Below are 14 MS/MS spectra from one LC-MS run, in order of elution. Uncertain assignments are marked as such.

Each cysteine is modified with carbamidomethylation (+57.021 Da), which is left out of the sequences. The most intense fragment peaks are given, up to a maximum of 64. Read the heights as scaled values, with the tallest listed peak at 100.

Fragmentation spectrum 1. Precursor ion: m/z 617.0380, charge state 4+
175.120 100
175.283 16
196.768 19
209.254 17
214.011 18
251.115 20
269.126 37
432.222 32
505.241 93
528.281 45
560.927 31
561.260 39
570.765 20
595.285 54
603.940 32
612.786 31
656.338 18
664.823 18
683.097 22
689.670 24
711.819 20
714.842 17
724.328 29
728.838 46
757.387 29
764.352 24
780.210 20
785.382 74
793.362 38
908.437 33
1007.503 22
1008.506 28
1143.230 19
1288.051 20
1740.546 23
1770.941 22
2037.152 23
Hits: none found

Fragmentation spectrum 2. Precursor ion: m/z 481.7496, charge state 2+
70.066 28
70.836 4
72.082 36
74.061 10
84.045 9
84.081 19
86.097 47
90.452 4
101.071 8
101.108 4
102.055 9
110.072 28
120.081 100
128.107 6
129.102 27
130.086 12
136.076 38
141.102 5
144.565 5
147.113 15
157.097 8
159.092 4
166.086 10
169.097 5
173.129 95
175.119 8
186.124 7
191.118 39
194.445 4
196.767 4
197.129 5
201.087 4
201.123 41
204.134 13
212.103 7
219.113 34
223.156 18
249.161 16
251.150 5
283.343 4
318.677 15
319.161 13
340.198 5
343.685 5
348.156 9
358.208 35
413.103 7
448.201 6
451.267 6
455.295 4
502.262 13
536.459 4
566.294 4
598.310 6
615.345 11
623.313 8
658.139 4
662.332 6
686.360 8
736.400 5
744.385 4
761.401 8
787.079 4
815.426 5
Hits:
1. FAELGSPNK | 99%
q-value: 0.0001 | Residues whose order the peaks leave open: G5-S6, P7-N8
Peak assignments: 70.066 -> Imm-P | 84.045 -> Imm-E-H2O | 84.081 -> Imm-K-NH3 | 86.097 -> Imm-L/I | 101.108 -> Imm-K | 102.055 -> Imm-E | 120.081 -> Imm-F | 129.102 -> y_1-H2O | 130.086 -> y_1-NH3 | 147.113 -> y_1 | 191.118 -> a_2 | 219.113 -> b_2 | 340.198 -> y_3-H2O | 348.156 -> b_3 | 358.208 -> y_3 | 502.262 -> y_5 | 615.345 -> y_6 | 744.385 -> y_7 | 815.426 -> y_8

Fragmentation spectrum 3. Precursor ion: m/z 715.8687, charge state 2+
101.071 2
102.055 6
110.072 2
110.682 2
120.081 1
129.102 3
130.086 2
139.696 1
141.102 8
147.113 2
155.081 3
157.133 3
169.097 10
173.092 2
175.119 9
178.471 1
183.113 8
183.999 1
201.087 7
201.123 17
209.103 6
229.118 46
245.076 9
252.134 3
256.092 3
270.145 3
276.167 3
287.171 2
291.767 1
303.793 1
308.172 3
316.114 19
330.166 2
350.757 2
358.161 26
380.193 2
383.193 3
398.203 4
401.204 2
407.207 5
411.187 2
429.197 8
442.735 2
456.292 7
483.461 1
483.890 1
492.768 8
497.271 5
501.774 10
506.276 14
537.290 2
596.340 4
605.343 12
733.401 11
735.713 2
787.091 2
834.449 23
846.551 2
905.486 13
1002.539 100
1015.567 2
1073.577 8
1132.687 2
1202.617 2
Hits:
1. LDEAPATQVVMTR | 99%
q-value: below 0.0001 | Residues whose order the peaks leave open: L1-D2
Peak assignments: 101.071 -> Imm-Q | 102.055 -> Imm-E | 141.102 -> internal-AP-CO | 155.081 -> internal-AT-H2O | 169.097 -> internal-AP | 173.092 -> internal-AT | 175.119 -> y_1 | 201.087 -> internal-EA | 201.123 -> a_2 | 229.118 -> b_2 | 245.076 -> internal-DE | 252.134 -> internal-PAT-H2O | 270.145 -> internal-PAT | 276.167 -> y_2 | 316.114 -> internal-DEA | 330.166 -> a_3 | 358.161 -> b_3 | 398.203 -> internal-PATQ | 401.204 -> a_4 | 407.207 -> y_3 | 411.187 -> b_4-H2O | 429.197 -> b_4 | 492.768 -> y_9-H2O++ | 497.271 -> internal-PATQV | 501.774 -> y_9++ | 506.276 -> y_4 | 537.290 -> y_10++ | 596.340 -> internal-PATQVV | 605.343 -> y_5 | 733.401 -> y_6 | 834.449 -> y_7 | 905.486 -> y_8 | 1002.539 -> y_9 | 1073.577 -> y_10 | 1202.617 -> y_11

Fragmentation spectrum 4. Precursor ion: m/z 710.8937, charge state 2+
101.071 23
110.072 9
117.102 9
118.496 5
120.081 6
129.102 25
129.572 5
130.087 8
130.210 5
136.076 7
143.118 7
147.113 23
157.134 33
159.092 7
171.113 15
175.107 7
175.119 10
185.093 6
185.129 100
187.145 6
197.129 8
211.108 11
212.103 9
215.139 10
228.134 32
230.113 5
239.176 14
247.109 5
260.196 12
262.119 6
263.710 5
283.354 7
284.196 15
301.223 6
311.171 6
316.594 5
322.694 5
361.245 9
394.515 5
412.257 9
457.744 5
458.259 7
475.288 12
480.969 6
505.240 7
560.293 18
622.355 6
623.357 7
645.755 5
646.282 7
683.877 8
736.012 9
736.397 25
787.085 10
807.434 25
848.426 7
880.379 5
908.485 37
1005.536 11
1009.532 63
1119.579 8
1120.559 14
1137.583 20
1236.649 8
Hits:
1. LAVQTTANFNTIK | 99%
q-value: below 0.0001 | Residues whose order the peaks leave open: L1-A2
Peak assignments: 101.071 -> Imm-Q | 120.081 -> Imm-F | 129.102 -> y_1-H2O | 130.087 -> y_1-NH3 | 143.118 -> internal-AV-CO | 147.113 -> y_1 | 157.134 -> a_2 | 171.113 -> internal-AV | 185.129 -> b_2 | 187.145 -> internal-TI-CO | 197.129 -> internal-TI-H2O | 212.103 -> internal-QT-H2O | 215.139 -> internal-TI | 228.134 -> internal-VQ | 230.113 -> internal-QT | 260.196 -> y_2 | 262.119 -> internal-NF | 284.196 -> b_3 | 361.245 -> y_3 | 412.257 -> b_4 | 458.259 -> y_4-NH3 | 475.288 -> y_4 | 560.293 -> y_10-H2O++ | 622.355 -> y_5 | 736.397 -> y_6 | 807.434 -> y_7 | 908.485 -> y_8 | 1009.532 -> y_9 | 1119.579 -> y_10-H2O | 1120.559 -> y_10-NH3 | 1137.583 -> y_10 | 1236.649 -> y_11

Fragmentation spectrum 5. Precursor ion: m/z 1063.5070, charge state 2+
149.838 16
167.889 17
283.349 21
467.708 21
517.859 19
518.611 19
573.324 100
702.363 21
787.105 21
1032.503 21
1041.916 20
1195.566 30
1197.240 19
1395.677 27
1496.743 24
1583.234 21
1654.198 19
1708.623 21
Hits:
1. SSAQGAQTSIYCAVEPSLEK | 90%
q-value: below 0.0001 | Residues whose order the peaks leave open: S1-Q7, S9-I10, C12-V14, P16-K20
Peak assignments: 573.324 -> y_5 | 702.363 -> y_6 | 1032.503 -> y_9 | 1195.566 -> y_10 | 1395.677 -> y_12 | 1496.743 -> y_13

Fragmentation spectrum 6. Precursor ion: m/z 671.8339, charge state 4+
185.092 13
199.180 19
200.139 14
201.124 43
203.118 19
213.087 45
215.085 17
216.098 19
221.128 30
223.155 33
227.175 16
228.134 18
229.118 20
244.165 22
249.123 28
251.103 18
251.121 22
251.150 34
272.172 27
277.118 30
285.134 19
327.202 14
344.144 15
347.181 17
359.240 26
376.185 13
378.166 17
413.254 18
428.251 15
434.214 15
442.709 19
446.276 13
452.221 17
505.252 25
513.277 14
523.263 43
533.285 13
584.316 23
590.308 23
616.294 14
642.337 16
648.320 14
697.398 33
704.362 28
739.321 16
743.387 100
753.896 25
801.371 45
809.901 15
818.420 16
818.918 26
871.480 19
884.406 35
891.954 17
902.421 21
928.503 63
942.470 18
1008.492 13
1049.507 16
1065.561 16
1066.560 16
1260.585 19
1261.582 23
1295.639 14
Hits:
1. HINSAFMTFEVLDNHGKPCTLPR | 99%
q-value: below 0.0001 | Residues whose order the peaks leave open: H1-I2, N3-S4, F6-M7, L12-D13, P18-L21, P22-R23
Peak assignments: 200.139 -> internal-IN-CO | 201.124 -> internal-EV-CO | 221.128 -> internal-TF-CO | 223.155 -> a_2 | 228.134 -> internal-IN | 229.118 -> internal-EV | 249.123 -> internal-TF | 251.150 -> b_2 | 272.172 -> y_2 | 277.118 -> internal-FE | 347.181 -> b_3-H2O | 376.185 -> internal-FEV | 378.166 -> internal-TFE | 434.214 -> b_4-H2O | 442.709 -> b_8-H2O++ | 452.221 -> b_4 | 505.252 -> b_5-H2O | 523.263 -> b_5 | 533.285 -> y_9++ | 590.308 -> y_10++ | 704.362 -> y_12++ | 743.387 -> y_6 | 753.896 -> y_13++ | 801.371 -> b_7 | 809.901 -> y_14-NH3++ | 818.420 -> y_14++ | 818.918 -> y_14++ 13C | 871.480 -> y_7 | 884.406 -> b_8-H2O | 891.954 -> y_15++ | 902.421 -> b_8 | 928.503 -> y_8 | 942.470 -> y_16++ | 1065.561 -> y_9 | 1066.560 -> y_9 13C

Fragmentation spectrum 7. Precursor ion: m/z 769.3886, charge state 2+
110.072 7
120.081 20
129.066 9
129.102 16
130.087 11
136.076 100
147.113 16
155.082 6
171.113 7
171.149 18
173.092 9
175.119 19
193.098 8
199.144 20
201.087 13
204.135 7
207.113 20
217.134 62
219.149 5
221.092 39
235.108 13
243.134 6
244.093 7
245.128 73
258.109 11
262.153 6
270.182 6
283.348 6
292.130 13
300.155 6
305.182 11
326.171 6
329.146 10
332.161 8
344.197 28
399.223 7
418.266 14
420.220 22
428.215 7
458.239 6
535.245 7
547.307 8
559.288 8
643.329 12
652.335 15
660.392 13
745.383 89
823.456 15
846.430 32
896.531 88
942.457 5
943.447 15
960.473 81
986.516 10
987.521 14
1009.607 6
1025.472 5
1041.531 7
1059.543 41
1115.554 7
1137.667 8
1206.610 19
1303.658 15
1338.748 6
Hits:
1. AYPFVNTPLDSASR | 99%
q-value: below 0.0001 | Residues whose order the peaks leave open: A1-Y2, P8-L9, S11-A12
Peak assignments: 120.081 -> Imm-F | 136.076 -> Imm-Y | 175.119 -> y_1 | 207.113 -> a_2 | 217.134 -> internal-PF-CO | 235.108 -> b_2 | 245.128 -> internal-PF | 262.153 -> y_2 | 326.171 -> internal-PLD | 332.161 -> b_3 | 344.197 -> internal-PFV | 420.220 -> y_4 | 458.239 -> internal-PFVN | 535.245 -> y_5 | 559.288 -> internal-PFVNT | 643.329 -> y_12-H2O++ | 652.335 -> y_12++ | 745.383 -> y_7 | 846.430 -> y_8 | 942.457 -> y_9-H2O | 943.447 -> y_9-NH3 | 960.473 -> y_9 | 1041.531 -> y_10-H2O | 1059.543 -> y_10 | 1206.610 -> y_11 | 1303.658 -> y_12
Probable second peptide in the scan: VVAEQIPQLVQGVR (2+), giving 199.144 -> b_2 | 270.182 -> b_3 | 399.223 -> b_4 | 896.531 -> y_8 | 1137.667 -> y_10

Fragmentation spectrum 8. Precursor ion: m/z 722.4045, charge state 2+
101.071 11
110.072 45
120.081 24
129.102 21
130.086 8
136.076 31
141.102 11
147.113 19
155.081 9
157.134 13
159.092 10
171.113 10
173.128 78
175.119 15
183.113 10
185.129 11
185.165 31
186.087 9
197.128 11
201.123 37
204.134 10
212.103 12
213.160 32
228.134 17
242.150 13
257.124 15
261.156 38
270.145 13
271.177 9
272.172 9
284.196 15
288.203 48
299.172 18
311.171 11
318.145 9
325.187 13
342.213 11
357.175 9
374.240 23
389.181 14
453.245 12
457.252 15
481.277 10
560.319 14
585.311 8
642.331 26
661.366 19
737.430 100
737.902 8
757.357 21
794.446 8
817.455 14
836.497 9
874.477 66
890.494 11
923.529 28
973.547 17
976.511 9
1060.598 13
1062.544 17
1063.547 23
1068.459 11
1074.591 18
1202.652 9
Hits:
1. GALGATVGGVTWIGGK | 99%
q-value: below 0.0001 | Residues whose order the peaks leave open: G1-L3, G9-V10
Peak assignments: 101.071 -> a_2 | 129.102 -> y_1-H2O | 130.086 -> y_1-NH3 | 147.113 -> y_1 | 159.092 -> Imm-W | 204.134 -> y_2 | 228.134 -> internal-IGG | 242.150 -> b_3 | 261.156 -> y_3 | 271.177 -> a_4 | 299.172 -> b_4 | 374.240 -> y_4 | 453.245 -> b_6-H2O | 560.319 -> y_5 | 661.366 -> y_6 | 817.455 -> y_8 | 874.477 -> y_9 | 973.547 -> y_10 | 1074.591 -> y_11 | 1202.652 -> y_13

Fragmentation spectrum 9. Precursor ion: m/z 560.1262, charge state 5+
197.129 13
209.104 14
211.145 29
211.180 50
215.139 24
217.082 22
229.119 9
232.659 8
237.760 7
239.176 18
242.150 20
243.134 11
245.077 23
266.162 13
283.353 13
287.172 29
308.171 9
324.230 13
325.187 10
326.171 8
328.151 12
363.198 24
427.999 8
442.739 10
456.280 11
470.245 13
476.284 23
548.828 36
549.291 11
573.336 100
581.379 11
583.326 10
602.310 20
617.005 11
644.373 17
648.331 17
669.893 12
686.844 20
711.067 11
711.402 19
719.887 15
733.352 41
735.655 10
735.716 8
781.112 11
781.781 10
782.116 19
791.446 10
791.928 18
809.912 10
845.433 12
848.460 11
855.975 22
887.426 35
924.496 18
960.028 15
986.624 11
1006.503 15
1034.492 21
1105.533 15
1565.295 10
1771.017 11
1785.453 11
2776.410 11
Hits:
1. TLAGLPLLVAHKEDEIPVLRDELVR | 90%
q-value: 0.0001 | Residues whose order the peaks leave open: T1-L2, A3-L5, P6-L7, L8-V9, E13-D14, E15-I16, P17-R25
Peak assignments: 197.129 -> b_2-H2O | 215.139 -> b_2 | 325.187 -> b_4-H2O | 456.280 -> b_5 | 548.828 -> y_9++ | 669.893 -> y_11++ | 711.067 -> y_18+++ | 711.402 -> y_18+++ 13C | 781.112 -> y_20+++ | 791.928 -> y_13++ | 855.975 -> y_14++ | 924.496 -> y_15++ | 960.028 -> y_16++

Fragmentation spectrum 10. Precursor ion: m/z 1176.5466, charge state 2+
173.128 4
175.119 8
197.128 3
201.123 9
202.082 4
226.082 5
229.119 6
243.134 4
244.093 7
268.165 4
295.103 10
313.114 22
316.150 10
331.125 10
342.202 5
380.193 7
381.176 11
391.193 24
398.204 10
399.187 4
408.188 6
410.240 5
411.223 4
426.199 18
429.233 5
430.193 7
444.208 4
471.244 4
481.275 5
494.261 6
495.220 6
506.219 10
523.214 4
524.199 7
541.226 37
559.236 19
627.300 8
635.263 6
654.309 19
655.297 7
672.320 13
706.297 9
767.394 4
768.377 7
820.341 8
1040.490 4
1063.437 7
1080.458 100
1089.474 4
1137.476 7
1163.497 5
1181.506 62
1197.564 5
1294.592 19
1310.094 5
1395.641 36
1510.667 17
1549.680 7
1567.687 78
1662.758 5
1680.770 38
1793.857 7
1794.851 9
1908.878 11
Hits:
1. ENSIDILGDTITPYNAEDSER | 99%
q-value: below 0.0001 | Residues whose order the peaks leave open: E1-N2, P13-Y14, S19-E20
Peak assignments: 173.128 -> internal-SI-CO | 175.119 -> y_1 | 201.123 -> internal-SI | 202.082 -> internal-NS | 226.082 -> b_2-H2O | 229.119 -> internal-ID | 244.093 -> b_2 | 313.114 -> b_3-H2O | 316.150 -> internal-SID | 331.125 -> b_3 | 342.202 -> internal-IDI | 391.193 -> y_3 | 426.199 -> b_4-H2O | 429.233 -> internal-SIDI | 430.193 -> internal-NSID | 444.208 -> b_4 | 506.219 -> y_4 | 541.226 -> b_5-H2O | 559.236 -> b_5 | 635.263 -> y_5 | 654.309 -> b_6-H2O | 655.297 -> b_6-NH3 | 672.320 -> b_6 | 706.297 -> y_6 | 767.394 -> b_7-H2O | 768.377 -> b_7-NH3 | 820.341 -> y_7 | 1040.490 -> b_10-H2O | 1063.437 -> y_9-NH3 | 1080.458 -> y_9 | 1163.497 -> y_10-H2O | 1181.506 -> y_10 | 1294.592 -> y_11 | 1395.641 -> y_12 | 1510.667 -> y_13 | 1549.680 -> y_14-H2O | 1567.687 -> y_14 | 1662.758 -> y_15-H2O | 1680.770 -> y_15 | 1793.857 -> y_16 | 1794.851 -> y_16 13C | 1908.878 -> y_17

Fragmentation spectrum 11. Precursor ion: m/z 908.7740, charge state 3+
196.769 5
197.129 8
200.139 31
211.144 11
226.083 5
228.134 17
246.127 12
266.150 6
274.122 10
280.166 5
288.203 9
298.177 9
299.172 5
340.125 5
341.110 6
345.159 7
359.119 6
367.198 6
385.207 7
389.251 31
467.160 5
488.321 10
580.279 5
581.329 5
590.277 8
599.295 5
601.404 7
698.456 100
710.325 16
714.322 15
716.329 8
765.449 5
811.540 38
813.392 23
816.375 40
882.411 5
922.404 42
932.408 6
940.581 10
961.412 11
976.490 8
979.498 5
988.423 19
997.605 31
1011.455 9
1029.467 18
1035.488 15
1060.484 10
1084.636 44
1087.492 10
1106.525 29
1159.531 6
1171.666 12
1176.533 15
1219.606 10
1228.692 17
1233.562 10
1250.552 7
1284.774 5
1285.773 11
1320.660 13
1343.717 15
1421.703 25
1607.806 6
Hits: no confident match
Several fragments fit a peptide of similar m/z: LPSVTTIAIPDGYEWR (2+), giving 211.144 -> b_2 | 298.177 -> b_3 | 710.325 -> y_5 | 922.404 -> y_7 | 1035.488 -> y_8 | 1106.525 -> y_9 | 1219.606 -> y_10 | 1320.660 -> y_11 | 1421.703 -> y_12 | 1607.806 -> y_14

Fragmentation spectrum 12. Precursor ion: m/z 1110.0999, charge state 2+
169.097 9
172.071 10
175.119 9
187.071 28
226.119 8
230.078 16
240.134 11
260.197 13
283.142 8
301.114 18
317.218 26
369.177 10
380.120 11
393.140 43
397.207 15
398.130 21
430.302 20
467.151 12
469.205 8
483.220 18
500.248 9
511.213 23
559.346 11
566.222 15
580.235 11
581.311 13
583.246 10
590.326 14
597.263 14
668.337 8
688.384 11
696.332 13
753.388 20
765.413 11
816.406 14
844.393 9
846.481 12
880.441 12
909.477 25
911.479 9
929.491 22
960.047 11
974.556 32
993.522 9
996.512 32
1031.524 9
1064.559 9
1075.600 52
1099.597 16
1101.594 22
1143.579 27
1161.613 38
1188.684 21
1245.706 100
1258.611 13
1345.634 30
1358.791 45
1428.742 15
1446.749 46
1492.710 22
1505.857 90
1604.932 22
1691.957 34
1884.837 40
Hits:
1. NGEGGLSVFLGLTGTKEELGLK | 99%
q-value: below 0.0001 | Residues whose order the peaks leave open: N1-G2, G4-L6, G14-K16, L21-K22
Peak assignments: 172.071 -> b_2 | 187.071 -> internal-GE | 260.197 -> y_2 | 301.114 -> b_3 | 317.218 -> y_3 | 398.130 -> b_5-NH3 | 430.302 -> y_4 | 511.213 -> b_6-NH3 | 559.346 -> y_5 | 597.263 -> b_7-H2O | 688.384 -> y_6 | 696.332 -> b_8-H2O | 846.481 -> y_16++ | 960.047 -> y_19++ | 974.556 -> y_9 | 1031.524 -> b_11 | 1075.600 -> y_10 | 1101.594 -> precursor-NH3++ | 1188.684 -> y_11 | 1245.706 -> y_12 | 1358.791 -> y_13 | 1505.857 -> y_14 | 1604.932 -> y_15 | 1691.957 -> y_16

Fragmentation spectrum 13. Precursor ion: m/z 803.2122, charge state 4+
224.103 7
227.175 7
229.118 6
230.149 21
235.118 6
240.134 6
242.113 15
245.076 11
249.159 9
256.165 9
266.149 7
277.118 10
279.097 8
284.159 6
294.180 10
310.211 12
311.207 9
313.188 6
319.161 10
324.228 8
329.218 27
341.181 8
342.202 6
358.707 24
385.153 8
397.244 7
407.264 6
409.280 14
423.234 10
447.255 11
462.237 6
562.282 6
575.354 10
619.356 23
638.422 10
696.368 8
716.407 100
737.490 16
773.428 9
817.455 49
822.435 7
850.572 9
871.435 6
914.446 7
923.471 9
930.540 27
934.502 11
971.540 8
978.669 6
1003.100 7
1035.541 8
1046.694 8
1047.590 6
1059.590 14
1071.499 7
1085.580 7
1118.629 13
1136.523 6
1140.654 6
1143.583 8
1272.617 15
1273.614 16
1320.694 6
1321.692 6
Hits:
1. TKVPLVVLKPSVLPSMSLGGFEITPPVTFR | 90%
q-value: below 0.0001 | Residues whose order the peaks leave open: T1-K2, P4-V6, P10-L18, G19-F21, P26-V27, T28-R30
Peak assignments: 230.149 -> b_2 | 266.149 -> internal-PSV-H2O | 277.118 -> internal-FE | 284.159 -> internal-PSV | 294.180 -> internal-PPV | 310.211 -> internal-VPL | 311.207 -> b_3-H2O | 313.188 -> internal-KPS | 329.218 -> b_3 | 358.707 -> y_6++ | 397.244 -> internal-PSVL | 409.280 -> internal-VPLV | 423.234 -> y_3 | 619.356 -> y_5 | 638.422 -> b_6 | 716.407 -> y_6 | 737.490 -> b_7 | 817.455 -> y_7 | 850.572 -> b_8 | 930.540 -> y_8 | 978.669 -> b_9 | 1059.590 -> y_9 | 1140.654 -> b_22++ | 1320.694 -> y_12 | 1321.692 -> y_12 13C

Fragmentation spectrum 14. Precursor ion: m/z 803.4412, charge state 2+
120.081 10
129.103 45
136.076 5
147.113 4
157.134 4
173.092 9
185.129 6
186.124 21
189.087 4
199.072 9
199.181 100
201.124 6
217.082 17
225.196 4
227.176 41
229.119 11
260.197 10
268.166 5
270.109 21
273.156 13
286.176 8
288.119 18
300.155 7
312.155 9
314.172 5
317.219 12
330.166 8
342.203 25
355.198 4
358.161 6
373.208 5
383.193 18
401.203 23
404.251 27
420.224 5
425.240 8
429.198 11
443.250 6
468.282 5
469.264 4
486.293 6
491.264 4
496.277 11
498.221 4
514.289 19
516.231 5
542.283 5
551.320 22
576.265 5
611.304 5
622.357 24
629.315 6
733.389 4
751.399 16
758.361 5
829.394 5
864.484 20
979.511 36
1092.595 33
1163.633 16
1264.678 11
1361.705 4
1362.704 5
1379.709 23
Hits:
1. LLDTALDLEAFSGKL | 99%
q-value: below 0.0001 | Residues whose order the peaks leave open: K14-L15
Peak assignments: 120.081 -> Imm-F | 157.134 -> internal-AL-CO | 173.092 -> internal-TA | 185.129 -> internal-AL | 186.124 -> internal-GK | 189.087 -> internal-DT-CO | 199.072 -> internal-DT-H2O | 199.181 -> a_2 | 201.124 -> internal-LD-CO | 217.082 -> internal-DT | 227.176 -> b_2 | 229.119 -> internal-LD | 260.197 -> y_2 | 268.166 -> internal-TAL-H2O | 270.109 -> internal-DTA-H2O | 273.156 -> internal-SGK | 286.176 -> internal-TAL | 288.119 -> internal-DTA | 300.155 -> internal-ALD | 312.155 -> internal-LDT-H2O | 314.172 -> internal-LEA | 317.219 -> y_3 | 330.166 -> internal-LDT | 342.203 -> b_3 | 358.161 -> internal-DLE | 401.203 -> internal-LDTA | 404.251 -> y_4 | 420.224 -> internal-FSGK | 425.240 -> b_4-H2O | 429.198 -> internal-DLEA | 443.250 -> b_4 | 486.293 -> a_5 | 496.277 -> b_5-H2O | 514.289 -> b_5 | 551.320 -> y_5 | 622.357 -> y_6 | 733.389 -> y_7-H2O | 751.399 -> y_7 | 864.484 -> y_8 | 979.511 -> y_9 | 1092.595 -> y_10 | 1163.633 -> y_11 | 1264.678 -> y_12 | 1361.705 -> y_13-H2O | 1362.704 -> y_13-H2O 13C | 1379.709 -> y_13

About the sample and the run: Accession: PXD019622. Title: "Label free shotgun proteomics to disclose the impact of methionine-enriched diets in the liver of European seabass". Species: Dicentrarchus labrax. Experimental condition: material: liver; time: 85 days of feeding. Enzyme used for proteolysis: trypsin. The experiment used Q Exactive as its mass spectrometer.